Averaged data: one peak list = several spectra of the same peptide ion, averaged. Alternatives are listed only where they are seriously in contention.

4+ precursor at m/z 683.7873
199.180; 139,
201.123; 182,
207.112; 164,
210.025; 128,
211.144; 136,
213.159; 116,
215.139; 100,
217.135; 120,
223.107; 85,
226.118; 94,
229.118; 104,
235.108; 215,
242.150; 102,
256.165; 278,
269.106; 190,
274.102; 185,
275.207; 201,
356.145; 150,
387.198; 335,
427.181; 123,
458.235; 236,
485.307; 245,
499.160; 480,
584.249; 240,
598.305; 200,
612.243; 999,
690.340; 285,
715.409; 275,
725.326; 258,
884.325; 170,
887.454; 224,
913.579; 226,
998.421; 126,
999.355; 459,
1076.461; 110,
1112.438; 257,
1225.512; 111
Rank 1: HMDDIISGEFSSGM[Oxidation]M[Oxidation]ADWANDDKK [80%] / HMDDIISGEFSSGMM[Oxidation]ADW[Oxidation]ANDDKK [5%]
Source protein: Ketol-acid reductoisomerase (NADP(+)) (ilvC, P05793)
Species: Escherichia coli
Assignments for the leading candidate:
mz,ion
275.207,y2
690.340,y6
269.106,b2
499.160,b4
612.243,b5
725.326,b6
998.421,b9
584.249,a5
274.102,int SGE

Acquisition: Sample from Escherichia coli. Fragmentation technique: HCD.